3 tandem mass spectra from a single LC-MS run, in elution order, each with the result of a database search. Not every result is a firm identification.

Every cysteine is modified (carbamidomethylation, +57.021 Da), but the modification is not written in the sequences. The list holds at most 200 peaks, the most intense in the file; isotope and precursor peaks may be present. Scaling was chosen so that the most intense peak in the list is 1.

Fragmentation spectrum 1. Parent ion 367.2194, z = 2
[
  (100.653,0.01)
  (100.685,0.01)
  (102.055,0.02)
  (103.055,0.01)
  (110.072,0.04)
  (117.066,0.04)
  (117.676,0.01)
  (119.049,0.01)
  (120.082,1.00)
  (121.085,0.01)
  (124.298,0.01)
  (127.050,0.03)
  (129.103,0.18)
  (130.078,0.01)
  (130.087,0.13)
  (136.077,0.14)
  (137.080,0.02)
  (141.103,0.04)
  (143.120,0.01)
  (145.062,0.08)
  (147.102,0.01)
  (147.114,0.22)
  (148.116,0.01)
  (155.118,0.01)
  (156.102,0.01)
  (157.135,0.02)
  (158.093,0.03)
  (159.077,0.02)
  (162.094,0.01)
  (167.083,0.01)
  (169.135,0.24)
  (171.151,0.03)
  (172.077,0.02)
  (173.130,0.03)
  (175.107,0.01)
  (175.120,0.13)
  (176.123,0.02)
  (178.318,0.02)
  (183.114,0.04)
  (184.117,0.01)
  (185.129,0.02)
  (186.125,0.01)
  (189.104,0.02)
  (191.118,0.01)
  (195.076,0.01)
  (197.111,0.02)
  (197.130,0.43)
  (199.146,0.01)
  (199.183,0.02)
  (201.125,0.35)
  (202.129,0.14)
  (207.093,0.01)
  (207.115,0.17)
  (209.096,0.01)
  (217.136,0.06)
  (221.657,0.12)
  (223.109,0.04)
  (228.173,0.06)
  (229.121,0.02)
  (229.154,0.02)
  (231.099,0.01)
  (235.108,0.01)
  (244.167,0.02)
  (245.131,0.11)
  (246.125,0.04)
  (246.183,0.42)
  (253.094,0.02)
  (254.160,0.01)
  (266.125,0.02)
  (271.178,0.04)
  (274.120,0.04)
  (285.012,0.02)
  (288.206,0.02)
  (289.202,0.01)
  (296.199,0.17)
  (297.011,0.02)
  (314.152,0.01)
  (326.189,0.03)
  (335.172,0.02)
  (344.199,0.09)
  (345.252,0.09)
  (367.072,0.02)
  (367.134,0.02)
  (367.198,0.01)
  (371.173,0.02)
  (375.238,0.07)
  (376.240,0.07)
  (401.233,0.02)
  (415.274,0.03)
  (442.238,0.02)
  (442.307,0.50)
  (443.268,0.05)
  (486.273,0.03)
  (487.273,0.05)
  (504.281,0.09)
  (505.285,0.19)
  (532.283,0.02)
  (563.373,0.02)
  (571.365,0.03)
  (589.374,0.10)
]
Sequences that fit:
#1 GSFPVVK [80%]
Ion assignments: a2 (117.066) | immonium F (120.082) | immonium F+i (121.085) | b2-18 (127.050) | y1-18 (129.103) | y1-17 (130.087) | b2 (145.062) | y1 (147.114) | y1+i (148.116) | internal PV-28 (169.135) | internal VV-28 (171.151) | internal PV (197.130) | internal VV (199.146) | internal FP-28 (217.136) | y4^2 (221.657) | y2-18 (228.173) | y2-17 (229.154) | internal FP (245.131) | y2 (246.183) | b3-18 (274.120) | internal PVV (296.199) | internal FPV (344.199) | y3 (345.252) | b4-18 (371.173) | y4 (442.307) | internal FPVV (443.268) | y5 (589.374)

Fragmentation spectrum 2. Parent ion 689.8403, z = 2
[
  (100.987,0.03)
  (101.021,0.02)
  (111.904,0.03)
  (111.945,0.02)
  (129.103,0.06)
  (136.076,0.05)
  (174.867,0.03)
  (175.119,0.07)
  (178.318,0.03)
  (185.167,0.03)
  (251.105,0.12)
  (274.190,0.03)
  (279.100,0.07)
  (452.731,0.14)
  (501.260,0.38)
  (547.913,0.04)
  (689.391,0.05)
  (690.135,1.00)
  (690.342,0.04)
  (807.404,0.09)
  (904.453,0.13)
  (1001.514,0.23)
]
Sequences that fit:
#1 DYVPPGGSSGSSIR [90%]
Ion assignments: immonium Y (136.076) | y1 (175.119) | a2 (251.105) | b2 (279.100) | y10^2 (452.731) | y11^2 (501.260) | y9 (807.404) | y10 (904.453) | y11 (1001.514)

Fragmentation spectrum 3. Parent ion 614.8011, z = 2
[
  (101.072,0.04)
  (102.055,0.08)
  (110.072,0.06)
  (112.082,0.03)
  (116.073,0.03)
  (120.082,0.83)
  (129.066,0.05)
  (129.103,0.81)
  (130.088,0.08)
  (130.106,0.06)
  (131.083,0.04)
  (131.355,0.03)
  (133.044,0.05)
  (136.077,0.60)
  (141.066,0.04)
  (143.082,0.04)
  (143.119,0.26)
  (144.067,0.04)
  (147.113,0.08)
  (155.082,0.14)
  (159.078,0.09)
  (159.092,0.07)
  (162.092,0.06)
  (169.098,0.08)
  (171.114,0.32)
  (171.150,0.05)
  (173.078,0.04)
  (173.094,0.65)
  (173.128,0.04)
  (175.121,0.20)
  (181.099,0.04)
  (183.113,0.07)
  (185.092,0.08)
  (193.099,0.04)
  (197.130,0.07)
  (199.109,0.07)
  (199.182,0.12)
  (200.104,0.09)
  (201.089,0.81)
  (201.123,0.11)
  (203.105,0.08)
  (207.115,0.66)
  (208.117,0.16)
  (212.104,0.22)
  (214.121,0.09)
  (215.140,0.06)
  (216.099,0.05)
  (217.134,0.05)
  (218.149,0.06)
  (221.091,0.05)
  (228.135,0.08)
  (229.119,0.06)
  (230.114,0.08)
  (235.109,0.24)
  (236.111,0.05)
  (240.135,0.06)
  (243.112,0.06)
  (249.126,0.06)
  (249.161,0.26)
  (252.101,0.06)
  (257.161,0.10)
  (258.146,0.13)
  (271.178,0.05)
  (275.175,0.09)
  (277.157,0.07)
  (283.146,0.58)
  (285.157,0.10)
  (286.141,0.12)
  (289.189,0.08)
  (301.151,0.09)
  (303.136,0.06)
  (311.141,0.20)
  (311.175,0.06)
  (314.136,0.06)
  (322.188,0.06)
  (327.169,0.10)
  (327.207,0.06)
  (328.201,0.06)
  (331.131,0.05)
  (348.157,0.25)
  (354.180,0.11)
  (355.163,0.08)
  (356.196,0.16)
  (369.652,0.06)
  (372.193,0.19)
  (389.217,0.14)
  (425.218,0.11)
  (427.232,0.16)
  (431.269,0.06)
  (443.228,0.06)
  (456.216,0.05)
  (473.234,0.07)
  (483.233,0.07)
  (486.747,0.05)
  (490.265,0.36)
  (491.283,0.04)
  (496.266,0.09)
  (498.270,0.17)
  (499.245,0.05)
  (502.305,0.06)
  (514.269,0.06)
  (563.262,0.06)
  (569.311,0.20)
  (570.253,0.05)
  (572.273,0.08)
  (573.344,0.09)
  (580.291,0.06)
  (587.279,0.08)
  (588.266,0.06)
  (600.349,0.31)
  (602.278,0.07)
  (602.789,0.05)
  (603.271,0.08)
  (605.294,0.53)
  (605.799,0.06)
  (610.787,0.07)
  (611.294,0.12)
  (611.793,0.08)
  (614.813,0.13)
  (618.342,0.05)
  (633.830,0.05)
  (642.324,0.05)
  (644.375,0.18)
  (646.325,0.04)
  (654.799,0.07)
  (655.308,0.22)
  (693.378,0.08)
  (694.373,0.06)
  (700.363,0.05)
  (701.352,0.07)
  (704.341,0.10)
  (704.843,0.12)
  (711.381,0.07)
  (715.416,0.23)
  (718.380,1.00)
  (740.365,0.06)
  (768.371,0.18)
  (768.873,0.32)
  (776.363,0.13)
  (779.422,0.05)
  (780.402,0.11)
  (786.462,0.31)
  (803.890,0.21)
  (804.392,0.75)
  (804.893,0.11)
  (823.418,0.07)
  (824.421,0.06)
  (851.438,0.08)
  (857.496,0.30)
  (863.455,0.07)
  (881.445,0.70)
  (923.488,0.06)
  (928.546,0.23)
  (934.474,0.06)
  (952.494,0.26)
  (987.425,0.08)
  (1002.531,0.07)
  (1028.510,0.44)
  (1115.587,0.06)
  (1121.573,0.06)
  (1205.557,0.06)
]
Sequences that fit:
#1 AEFYLDTNQK [99%]
Ion assignments: immonium Q (101.072) | immonium E (102.055) | immonium F (120.082) | y1-18 (129.103) | y1-17 (130.088) | y1-18+i (130.106) | immonium Y (136.077) | y1 (147.113) | a2 (173.094) | b2 (201.089) | y2-18 (257.161) | y2-17 (258.146) | y2 (275.175) | internal DTN (331.131) | b3 (348.157) | y3-17 (372.193) | y3 (389.217) | y4-17 (473.234) | y4 (490.265) | y5-18 (587.279) | y5-17 (588.266) | y5 (605.294) | y6-18 (700.363) | y6-17 (701.352) | y6 (718.380) | y7 (881.445) | y8 (1028.510)

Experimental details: The digest was prepared with trypsin. These are HCD spectra acquired on Orbitrap Fusion Lumos.